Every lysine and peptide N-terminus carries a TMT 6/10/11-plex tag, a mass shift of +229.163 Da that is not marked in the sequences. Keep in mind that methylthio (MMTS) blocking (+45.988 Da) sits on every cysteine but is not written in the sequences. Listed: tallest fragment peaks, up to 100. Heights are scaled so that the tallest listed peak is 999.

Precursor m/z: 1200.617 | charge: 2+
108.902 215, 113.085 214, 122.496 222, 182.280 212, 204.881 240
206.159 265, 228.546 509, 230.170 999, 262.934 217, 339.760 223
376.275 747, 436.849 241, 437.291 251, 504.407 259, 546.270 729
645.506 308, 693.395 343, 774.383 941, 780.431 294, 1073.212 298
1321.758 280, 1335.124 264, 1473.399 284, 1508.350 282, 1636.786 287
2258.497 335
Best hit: SNDIDLEGFDSVVSSTEK
Conf.: 0.90
PTMs: only the fixed ones
Calculated monoisotopic mass: 2399.2110 Da
Share of listed intensity explained: 43%
Bond coverage: 5 of 17
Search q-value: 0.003
Species: Oryctolagus cuniculus
Assigned peaks:
* 230.17 = tag ion
* 376.28 = y1
* 546.27 = b3
* 693.40 = y4
* 774.38 = b5
* 780.43 = y5

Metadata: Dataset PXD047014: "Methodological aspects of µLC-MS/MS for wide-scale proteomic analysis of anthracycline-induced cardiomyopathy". The material is from Oryctolagus cuniculus. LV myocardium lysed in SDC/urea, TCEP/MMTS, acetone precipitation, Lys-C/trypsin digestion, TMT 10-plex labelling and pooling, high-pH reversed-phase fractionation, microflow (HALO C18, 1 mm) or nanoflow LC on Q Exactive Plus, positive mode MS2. Sample details: strain: New Zealand White; material: left ventricular myocardium; tmt channels: daunorubicin-treated and saline control, 3 animals each. Digest: trypsin. Fragmentation was carried out by HCD.